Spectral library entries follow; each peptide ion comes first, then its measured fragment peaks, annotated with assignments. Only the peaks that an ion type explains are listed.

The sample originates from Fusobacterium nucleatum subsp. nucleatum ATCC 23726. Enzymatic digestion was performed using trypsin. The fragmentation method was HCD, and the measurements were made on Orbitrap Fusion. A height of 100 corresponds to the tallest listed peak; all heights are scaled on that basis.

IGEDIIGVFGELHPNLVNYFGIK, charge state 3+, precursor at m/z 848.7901
[171.113,21] <b2+>,
[187.071,13] <internal GE>,
[199.180,9] <internal II-CO>,
[201.123,18] <internal DI-CO>,
[227.176,9] <internal II>,
[229.118,12] <internal DI>,
[245.077,14] <internal ED>,
[300.156,17] <b3+>,
[302.098,53] <internal GED>,
[317.219,21] <y3+>,
[325.187,9] <internal PNL>,
[334.140,12] <internal FGE>,
[387.188,27] <a4+>,
[397.172,8] <b4-H2O+>,
[399.224,9] <internal DIIG>,
[415.183,70] <b4+>,
[464.287,19] <y4+>,
[500.272,35] <a5+>,
[528.267,18] <b5+>,
[627.351,11] <y5+>,
[741.389,21] <y6+>,
[840.461,8] <y7+>,
[874.462,10] <y15++>,
[952.507,19] <y17++>,
[1009.050,12] <y18++>,
[1067.589,9] <y9+>,
[1164.641,100] <y10+>,
[1301.700,19] <y11+>,
[1600.849,8] <y14+>
Certainty: confident

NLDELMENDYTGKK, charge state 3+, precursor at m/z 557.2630
[147.113,45] <y1+>,
[200.140,100] <a2+>,
[228.135,25] <b2+>,
[433.278,35] <y4+>,
[596.341,30] <y5+>,
[825.412,39] <y7+>,
[954.454,47] <y8+>,
[1085.494,45] <y9+>
Certainty: confident